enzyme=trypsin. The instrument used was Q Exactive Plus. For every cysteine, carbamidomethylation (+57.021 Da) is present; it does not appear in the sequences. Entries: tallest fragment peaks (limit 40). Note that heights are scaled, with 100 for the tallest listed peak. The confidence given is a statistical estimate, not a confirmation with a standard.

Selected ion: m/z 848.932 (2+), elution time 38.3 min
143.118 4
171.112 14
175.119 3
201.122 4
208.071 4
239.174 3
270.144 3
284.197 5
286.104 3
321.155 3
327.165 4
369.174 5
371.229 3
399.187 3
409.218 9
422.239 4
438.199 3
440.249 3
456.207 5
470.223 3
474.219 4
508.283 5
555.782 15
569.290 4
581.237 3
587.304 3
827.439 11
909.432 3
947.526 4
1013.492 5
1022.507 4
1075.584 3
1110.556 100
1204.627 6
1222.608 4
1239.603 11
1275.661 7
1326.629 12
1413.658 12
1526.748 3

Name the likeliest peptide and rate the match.
VALSSEPGEGYVVSFR
P(correct): 99%
Alternative assignments: none close

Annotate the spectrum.
* 143.118 = a2
* 171.112 = b2
* 175.119 = y1
* 201.122 = internal LS
* 284.197 = b3
* 371.229 = b4
* 409.218 = y3
* 440.249 = b5-H2O
* 508.283 = y4
* 555.782 = y10(2+)
* 569.290 = b6-H2O
* 587.304 = b6
* 827.439 = y7
* 909.432 = b10-H2O
* 1110.556 = y10
* 1239.603 = y11
* 1326.629 = y12
* 1413.658 = y13
* 1526.748 = y14

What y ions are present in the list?
y1, y3, y4, y7, y10, y11, y12, y13 and y14.